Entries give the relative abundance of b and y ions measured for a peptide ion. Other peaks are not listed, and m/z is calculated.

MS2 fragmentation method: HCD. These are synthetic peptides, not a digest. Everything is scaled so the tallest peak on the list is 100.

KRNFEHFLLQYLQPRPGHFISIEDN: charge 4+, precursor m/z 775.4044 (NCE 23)
(133.0608;100)(y1+) (248.0877;61)(y2+) (377.1303;35)(y3+)
(406.7117;45)(b6++) (480.2459;75)(b7++) (490.2144;9)(y4+)
(536.7880;70)(b8++) (577.2464;14)(y5+) (593.3300;58)(b9++)
(657.3593;31)(b10++) (675.3573;11)(b5+) (738.8909;30)(b11++)
(754.7396;45)(b18+++) (763.0672;12)(y19+++) (795.4330;29)(b12++)
(803.7625;49)(b19+++) (812.4162;19)(b6+) (841.4571;80)(b20+++)
(859.4623;32)(b13++) (870.4678;63)(b21+++) (893.4496;12)(y15++)
(908.1625;18)(b22+++) (951.1767;54)(b23+++) (957.4789;26)(y16++)
(989.5190;53)(b24+++) (1014.0209;40)(y17++) (1070.5629;19)(y18++)

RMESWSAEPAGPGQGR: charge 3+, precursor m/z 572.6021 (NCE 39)
(175.1190;89)(y1+) (232.1404;13)(y2+) (257.6403;8)(y5++)
(286.1510;10)(y6++) (360.1990;9)(y3+) (370.1959;8)(y8++)
(417.2205;10)(y4+) (504.2235;14)(b4+) (514.2732;44)(y5+)
(571.2947;68)(y6+) (642.3318;52)(y7+) (690.3028;12)(b5+)
(739.3846;100)(y8+) (777.3348;26)(b6+) (848.3719;25)(b7+)
(977.4146;31)(b8+)

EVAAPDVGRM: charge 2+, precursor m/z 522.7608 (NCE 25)
(150.0583;1)(y1+) (229.1183;12)(b2+) (300.1554;15)(b3+)
(306.1594;1)(y2+) (337.6682;34)(y6++) (363.1809;4)(y3+)
(371.1925;8)(b4+) (373.1867;6)(y7++) (408.7053;1)(y8++)
(448.2352;1)(b9++) (458.2395;1)(y9++) (462.2493;8)(y4+)
(577.2762;3)(y5+) (674.3290;100)(y6+) (745.3661;13)(y7+)
(816.4033;38)(y8+) (915.4717;1)(y9+)